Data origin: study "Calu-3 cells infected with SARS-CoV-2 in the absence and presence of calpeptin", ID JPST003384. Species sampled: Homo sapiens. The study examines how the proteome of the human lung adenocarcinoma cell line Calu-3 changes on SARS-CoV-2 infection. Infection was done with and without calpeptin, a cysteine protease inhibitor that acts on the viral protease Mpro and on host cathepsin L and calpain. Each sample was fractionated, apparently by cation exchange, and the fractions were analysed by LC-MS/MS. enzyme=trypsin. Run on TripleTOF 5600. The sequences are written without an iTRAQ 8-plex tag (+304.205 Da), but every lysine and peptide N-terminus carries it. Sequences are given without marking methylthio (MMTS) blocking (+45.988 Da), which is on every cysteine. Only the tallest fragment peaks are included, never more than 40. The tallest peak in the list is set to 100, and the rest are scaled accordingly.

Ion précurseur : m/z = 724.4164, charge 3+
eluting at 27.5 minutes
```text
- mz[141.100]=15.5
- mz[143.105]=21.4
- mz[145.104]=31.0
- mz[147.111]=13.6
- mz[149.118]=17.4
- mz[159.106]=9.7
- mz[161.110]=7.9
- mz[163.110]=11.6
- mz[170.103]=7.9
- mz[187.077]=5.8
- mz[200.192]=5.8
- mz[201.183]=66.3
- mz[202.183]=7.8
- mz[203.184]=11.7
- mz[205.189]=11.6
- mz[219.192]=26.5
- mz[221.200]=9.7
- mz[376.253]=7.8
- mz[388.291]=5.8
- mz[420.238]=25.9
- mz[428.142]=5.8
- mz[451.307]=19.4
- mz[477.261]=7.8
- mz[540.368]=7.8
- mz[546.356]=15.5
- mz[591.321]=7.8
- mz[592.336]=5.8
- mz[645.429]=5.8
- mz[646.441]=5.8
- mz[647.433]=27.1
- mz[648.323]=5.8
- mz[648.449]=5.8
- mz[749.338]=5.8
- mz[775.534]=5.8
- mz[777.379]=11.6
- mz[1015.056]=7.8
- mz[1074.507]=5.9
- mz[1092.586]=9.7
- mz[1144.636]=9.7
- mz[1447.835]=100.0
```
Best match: DGNGEVTDKPVK
Confidence: 99%
Chemical formula: C73[13C]21H159N24[15N]3O30; Precursor error: -4.1 ppm; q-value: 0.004; Protein match: Desmoglein-2 (DSG2, Q14126); Organism: Homo sapiens; Residues the ladder does not order: N3-G4, V6-D8, P10-K12
Marked peaks:
420.238	b1
477.261	b2
540.368	y4^2
647.433	y3
648.323	b4
777.379	b5
1074.507	b8-H2O